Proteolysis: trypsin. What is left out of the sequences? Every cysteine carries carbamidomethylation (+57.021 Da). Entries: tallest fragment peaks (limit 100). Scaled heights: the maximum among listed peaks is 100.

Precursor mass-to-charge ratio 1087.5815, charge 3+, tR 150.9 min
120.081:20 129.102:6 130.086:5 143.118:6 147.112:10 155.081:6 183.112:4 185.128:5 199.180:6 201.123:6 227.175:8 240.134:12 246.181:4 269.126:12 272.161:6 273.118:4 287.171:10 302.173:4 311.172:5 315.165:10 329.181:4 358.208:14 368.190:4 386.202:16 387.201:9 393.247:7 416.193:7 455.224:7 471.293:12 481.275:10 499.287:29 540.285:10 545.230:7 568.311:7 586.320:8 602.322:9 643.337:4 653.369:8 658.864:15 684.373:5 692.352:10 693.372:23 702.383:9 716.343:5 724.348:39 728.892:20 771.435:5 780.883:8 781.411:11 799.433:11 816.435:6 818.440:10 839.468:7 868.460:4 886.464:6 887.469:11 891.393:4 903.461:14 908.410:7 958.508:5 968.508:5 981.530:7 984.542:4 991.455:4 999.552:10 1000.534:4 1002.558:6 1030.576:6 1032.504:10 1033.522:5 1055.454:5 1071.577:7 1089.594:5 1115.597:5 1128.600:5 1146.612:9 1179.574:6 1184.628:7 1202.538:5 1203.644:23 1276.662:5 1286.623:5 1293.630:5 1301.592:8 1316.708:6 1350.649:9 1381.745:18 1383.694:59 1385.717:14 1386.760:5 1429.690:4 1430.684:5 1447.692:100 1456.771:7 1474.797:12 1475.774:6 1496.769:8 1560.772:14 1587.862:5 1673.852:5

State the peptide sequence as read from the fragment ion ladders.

From precursor m/z 1087.5815 and charge 3+, the neutral mass comes to 3259.723 Da.

y ladder (C-terminus first), start = water + proton (19.018):
y1 147.112: +128.094 = K
y2 246.181: +99.069 = V
y3 393.247: +147.066 = F
y4 540.285: +147.038 = M(+15.99)
y5 653.369: +113.084 = L/I
y6 816.435: +163.066 = Y
y7 903.461: +87.026 = S
y8 1032.504: +129.043 = E
y9 1179.574: +147.070 = F
y10 1293.630: +114.056 = N
y11 1350.649: +57.019 = G
y12 1447.692: +97.043 = P
y13 1560.772: +113.080 = L/I
y14 1673.852: +113.080 = L/I
From the final y ion to the full peptide (MH+): 1586.88 = residues left unassigned

b ladder as read from the N-terminus, with a proton (1.007) as the base:
b? 315.165: +314.158 = a mass that would fit K + W, or Q + W
b? 386.202: +71.037 = A
b? 499.287: +113.085 = L/I
b? 586.320: +87.033 = S
b? 643.337: +57.017 = G
b? 799.433: +156.096 = a mass that would fit R, or G + V
b? 886.464: +87.031 = S
b? 999.552: +113.088 = L/I
b? 1146.612: +147.060 = F
b? 1203.644: +57.032 = G
b? 1316.708: +113.064 = L/I
b? 1474.797: +158.089 = a mass that would fit A + S, or G + T
b? 1587.862: +113.065 = L/I

That gives [gap 314.158]ALSG[gap 156.096]SLFGL[gap 158.089]LLLPGNFESYLM[Oxidation]FVK; these steps do not settle the rest. L is written for L/I.

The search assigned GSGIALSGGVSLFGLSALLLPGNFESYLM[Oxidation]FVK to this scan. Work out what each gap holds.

314.158: GSGI, 314.159 by calculation
156.096: GV, 156.090 by calculation
158.089: SA, 158.069 by calculation
The peptide's calculated mass is 3259.720 Da.

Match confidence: 0.99
Explained peaks:
mz,ion
147.11,y1
246.18,y2
393.25,y3
540.29,y4
653.37,y5
816.44,y6
903.46,y7
1032.50,y8
1179.57,y9
1293.63,y10
1350.65,y11
1447.69,y12
724.35,y12^2+
1560.77,y13
780.88,y13^2+
1673.85,y14
1381.75,y26^2+
315.17,b4
386.20,b5
499.29,b6
586.32,b7
643.34,b8
799.43,b10
886.46,b11
999.55,b12
1146.61,b13
1203.64,b14
1316.71,b15
1474.80,b17
1587.86,b18
129.10,y1-H2O
130.09,y1-NH3
839.47,y7-CH4SO
968.51,y8-CH4SO
1383.69,y12-CH4SO
1429.69,y12-H2O
1430.68,y12-NH3
692.35,y12-CH4SO^2+
1496.77,y13-CH4SO
368.19,b5-H2O
481.28,b6-H2O
568.31,b7-H2O
781.41,b10-H2O
868.46,b11-H2O
981.53,b12-H2O
1128.60,b13-H2O
1385.72,b16-H2O
1456.77,b17-H2O
287.17,a4
358.21,a5
471.29,a6
771.44,a10
155.08,internal PG
183.11,internal LS-H2O
185.13,internal IA
199.18,internal LL-CO
201.12,internal LS
227.18,internal LL
269.13,internal PGN
272.16,internal ALS
329.18,internal SGIA
416.19,internal PGNF
120.08,imm F